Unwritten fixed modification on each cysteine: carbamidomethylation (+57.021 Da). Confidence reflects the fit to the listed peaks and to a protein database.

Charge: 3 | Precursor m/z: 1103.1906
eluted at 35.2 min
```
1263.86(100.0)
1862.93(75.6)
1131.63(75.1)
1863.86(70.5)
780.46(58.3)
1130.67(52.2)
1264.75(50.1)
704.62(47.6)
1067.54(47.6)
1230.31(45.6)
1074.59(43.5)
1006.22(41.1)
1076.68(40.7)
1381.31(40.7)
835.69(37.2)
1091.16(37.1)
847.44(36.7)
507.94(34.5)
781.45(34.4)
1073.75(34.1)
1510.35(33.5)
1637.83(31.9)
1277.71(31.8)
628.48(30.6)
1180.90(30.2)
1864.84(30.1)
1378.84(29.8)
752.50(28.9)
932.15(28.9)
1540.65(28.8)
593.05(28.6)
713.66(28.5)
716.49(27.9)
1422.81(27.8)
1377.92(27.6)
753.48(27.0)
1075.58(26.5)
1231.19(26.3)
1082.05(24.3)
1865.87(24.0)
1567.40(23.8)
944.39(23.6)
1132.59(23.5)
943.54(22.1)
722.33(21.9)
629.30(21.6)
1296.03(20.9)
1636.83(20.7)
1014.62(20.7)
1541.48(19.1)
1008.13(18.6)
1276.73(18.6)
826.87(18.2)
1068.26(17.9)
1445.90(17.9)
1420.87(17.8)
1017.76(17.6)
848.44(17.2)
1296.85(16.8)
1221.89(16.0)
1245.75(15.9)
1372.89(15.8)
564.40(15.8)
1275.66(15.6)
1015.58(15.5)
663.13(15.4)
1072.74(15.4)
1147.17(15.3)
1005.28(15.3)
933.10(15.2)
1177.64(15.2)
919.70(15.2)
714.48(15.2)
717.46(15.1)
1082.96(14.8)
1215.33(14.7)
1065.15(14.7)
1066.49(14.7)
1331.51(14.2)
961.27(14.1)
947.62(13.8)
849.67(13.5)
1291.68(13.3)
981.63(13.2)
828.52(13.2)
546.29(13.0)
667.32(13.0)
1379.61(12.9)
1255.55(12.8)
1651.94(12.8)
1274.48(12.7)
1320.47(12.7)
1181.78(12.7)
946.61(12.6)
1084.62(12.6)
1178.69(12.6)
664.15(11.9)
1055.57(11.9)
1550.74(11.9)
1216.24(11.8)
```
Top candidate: MPNVINIPHLGASTPESEENCAVMAVEELR
Probability: 90%
Modifications: only the fixed ones
Chemical formula: C139H227N39O48S3
Calculated monoisotopic mass: 3306.5683 Da
Share of listed intensity explained: 24%
Backbone bonds with an ion: 14 of 29
Order taken from the database: M1-P2, N3-N6, H9-T14, P15-E16, S17-E18, C21-A22, A25-V26, E27-L29
Identified fragments:
y23++: 1263.86
y16: 1862.93
y16 iso1: 1863.86
y7: 847.44
y16++: 932.15
y28++: 1540.65
y6: 716.49
b29++: 1567.40
b18++: 944.39
y14: 1636.83
b14: 1445.90
y7 iso1: 848.44
b26-H2O++: 1372.89
y10: 1177.64
y6 iso1: 717.46
y22++: 1215.33
b20++: 1066.49
y11: 1291.68
y4: 546.29
y24++: 1320.47
y8: 946.61
y10 iso1: 1178.69

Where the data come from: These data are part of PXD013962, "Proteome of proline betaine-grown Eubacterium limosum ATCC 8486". The biological material was derived from Eubacterium limosum. Experimental condition: strain: ATCC 8486; material: cells; medium: defined medium with 50 mM proline betaine; treatment: growth substrate proline betaine. Peptides were produced with trypsin as the protease. The instrument in this experiment was Orbitrap Fusion. MS2 resolution: low (0.5 m/z tolerance).